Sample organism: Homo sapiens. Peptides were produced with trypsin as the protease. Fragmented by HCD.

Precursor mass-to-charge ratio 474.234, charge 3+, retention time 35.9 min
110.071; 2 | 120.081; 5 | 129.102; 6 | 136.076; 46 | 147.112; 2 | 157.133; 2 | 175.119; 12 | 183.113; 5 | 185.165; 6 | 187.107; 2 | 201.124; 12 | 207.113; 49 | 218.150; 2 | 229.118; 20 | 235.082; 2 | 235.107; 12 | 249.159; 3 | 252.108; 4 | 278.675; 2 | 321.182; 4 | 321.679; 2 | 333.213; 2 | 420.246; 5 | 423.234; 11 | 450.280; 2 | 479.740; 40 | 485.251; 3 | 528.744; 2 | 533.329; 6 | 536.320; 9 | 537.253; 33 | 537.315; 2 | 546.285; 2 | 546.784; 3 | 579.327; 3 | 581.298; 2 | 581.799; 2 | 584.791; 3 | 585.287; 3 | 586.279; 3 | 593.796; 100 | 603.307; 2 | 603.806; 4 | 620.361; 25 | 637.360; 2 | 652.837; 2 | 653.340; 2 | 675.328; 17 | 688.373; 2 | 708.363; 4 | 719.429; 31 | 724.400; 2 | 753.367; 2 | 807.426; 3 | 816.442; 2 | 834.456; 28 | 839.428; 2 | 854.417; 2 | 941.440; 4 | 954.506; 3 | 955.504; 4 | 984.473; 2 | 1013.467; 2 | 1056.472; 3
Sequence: AYLDSTERFYR [very strong, 99%]
Molecular formula: C64H93N17O20
Intensity explained: 64%
Bonds covered: 7 of 10
Source protein: Cullin-5 (CUL5, Q93034)
Residues: 205-215
Organism: Homo sapiens
Order taken from the database: S5-E7, F9-Y10
Ion assignments:
175.12  y1
485.25  y3
321.18  y4++
479.74  y7++
537.25  y8++
593.80  y9++
675.33  y10++
235.11  b2
753.37  y5-NH3
854.42  y6-NH3
941.44  y7-NH3
1056.47  y8-NH3
528.74  y8-NH3++
584.79  y9-H2O++
585.29  y9-NH3++
207.11  a2
201.12  internal-LD-CO
229.12  internal-LD
120.08  immonium F
136.08  immonium Y